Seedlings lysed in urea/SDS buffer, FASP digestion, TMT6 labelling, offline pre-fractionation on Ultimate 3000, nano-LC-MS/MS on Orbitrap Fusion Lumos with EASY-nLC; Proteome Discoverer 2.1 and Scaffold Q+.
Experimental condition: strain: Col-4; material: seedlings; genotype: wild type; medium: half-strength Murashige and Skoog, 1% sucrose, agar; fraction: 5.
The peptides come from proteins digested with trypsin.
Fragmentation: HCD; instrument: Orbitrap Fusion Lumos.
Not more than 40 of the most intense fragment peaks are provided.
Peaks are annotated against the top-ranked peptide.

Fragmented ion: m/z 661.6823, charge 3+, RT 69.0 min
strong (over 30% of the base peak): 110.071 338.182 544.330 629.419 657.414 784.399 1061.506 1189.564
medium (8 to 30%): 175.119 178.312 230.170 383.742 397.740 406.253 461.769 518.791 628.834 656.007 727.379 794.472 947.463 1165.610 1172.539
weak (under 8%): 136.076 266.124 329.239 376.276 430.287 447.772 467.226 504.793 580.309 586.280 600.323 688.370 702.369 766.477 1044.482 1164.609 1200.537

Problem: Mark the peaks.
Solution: y1+ +R = 175.12 | y2+ +Y = 338.18 | y3+ +E = 467.23 | y4+ +I = 580.31 | y5+ +F = 727.38 | y6+ +G = 784.40 | y7+ +Y = 947.46 | y8+ +N = 1061.51 | y9+ +Q = 1189.56 | b1+ +[+229.1629]-V = 329.24 | b2+ +T = 430.29 | b3+ +N = 544.33 | b4+ +L = 657.41 | b5+ +H = 794.47 | b5++ = 397.74 | b6++ +Q = 461.77 | b7++ +N = 518.79 | b8++ +Y = 600.32 | b9++ +G = 628.83 | b10++ +F = 702.37 | y8-NH3+ = 1044.48 | y9-NH3+ = 1172.54 | y9-H2O++ = 586.28 | a4+ = 629.42 | a5+ = 766.48 | precursor-NH3+++ = 656.01 | int. HQ = 266.12 | imm H = 110.07 | imm Y = 136.08 | whole tag = 230.17

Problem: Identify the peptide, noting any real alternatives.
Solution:
  [+229.1629]-VTNLHQNYGFIEYR 0.99

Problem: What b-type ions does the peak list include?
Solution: b1, b2, b3, b4, b5, b6, b7, b8, b9 and b10.

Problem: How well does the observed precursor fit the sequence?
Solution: Computed m/z 661.6810, giving +1.9 ppm error.